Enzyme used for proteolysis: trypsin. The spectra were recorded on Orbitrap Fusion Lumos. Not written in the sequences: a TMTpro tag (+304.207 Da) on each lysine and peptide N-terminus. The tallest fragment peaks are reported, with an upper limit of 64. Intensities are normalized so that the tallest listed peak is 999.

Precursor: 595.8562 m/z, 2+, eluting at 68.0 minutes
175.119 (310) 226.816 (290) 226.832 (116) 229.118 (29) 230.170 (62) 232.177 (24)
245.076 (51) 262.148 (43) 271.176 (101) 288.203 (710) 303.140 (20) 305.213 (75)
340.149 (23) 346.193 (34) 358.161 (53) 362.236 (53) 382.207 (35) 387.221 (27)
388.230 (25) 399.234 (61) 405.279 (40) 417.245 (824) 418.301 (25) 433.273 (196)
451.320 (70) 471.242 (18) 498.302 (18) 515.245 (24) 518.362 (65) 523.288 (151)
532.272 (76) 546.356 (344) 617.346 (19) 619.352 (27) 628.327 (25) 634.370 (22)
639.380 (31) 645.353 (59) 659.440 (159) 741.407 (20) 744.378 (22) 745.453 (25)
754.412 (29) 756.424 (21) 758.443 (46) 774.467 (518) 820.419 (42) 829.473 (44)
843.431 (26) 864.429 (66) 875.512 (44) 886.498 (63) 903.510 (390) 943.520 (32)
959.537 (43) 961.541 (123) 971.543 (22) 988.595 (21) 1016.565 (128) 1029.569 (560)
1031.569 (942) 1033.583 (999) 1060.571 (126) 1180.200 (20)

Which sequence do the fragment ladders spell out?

The precursor ion (m/z 595.8562, charge 2+) has a neutral mass of 1189.698 Da.

y series, read from the C-terminus, starting from water plus a proton (19.018):
y1 175.119: +156.101 = R
y2 288.203: +113.084 = L/I
y3 417.245: +129.042 = E
y4 532.272: +115.027 = D
y5 645.353: +113.081 = L/I
y6 758.443: +113.090 = L/I
y7 829.473: +71.030 = A
MH+ exceeds the last y ion by 361.23, corresponding to G with the terminal +304.21

b ions read from the N-terminal end; the starting point is a proton (1.007):
b1 362.236: +361.229 = G with the terminal +304.21
b2 433.273: +71.037 = A
b3 546.356: +113.083 = L/I
b4 659.440: +113.084 = L/I
b5 774.467: +115.027 = D
b6 903.510: +129.043 = E
Step from the final b ion to the whole peptide (MH+ - H2O): 269.18 = a gap, perhaps L/I + R

The sequence assigned to this spectrum is GAILDELR, and its computed mass is 1189.699 Da. The masses do not tell L from I, so that choice is not read from the ladders.

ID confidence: firm
Annotated peaks: y3 = 417.245, y2 = 288.203, b5 = 774.467, b6 = 903.510, b3 = 546.356, y1 = 175.119, b2 = 433.273, b4 = 659.440, y2-NH3 = 271.176, y4 = 532.272, tag ion = 305.213, a3 = 518.362, y3-H2O = 399.234, y5 = 645.353, b1 = 362.236, int(LDE) = 358.161, int(DE) = 245.076, y6 = 758.443, y7 = 829.473, a6 = 875.512, a2 = 405.279, int(LD) = 229.118, y5-NH3 = 628.327, y4-NH3 = 515.245, int(LDE-H2O) = 340.149, y6-NH3 = 741.407, int(ILDE) = 471.242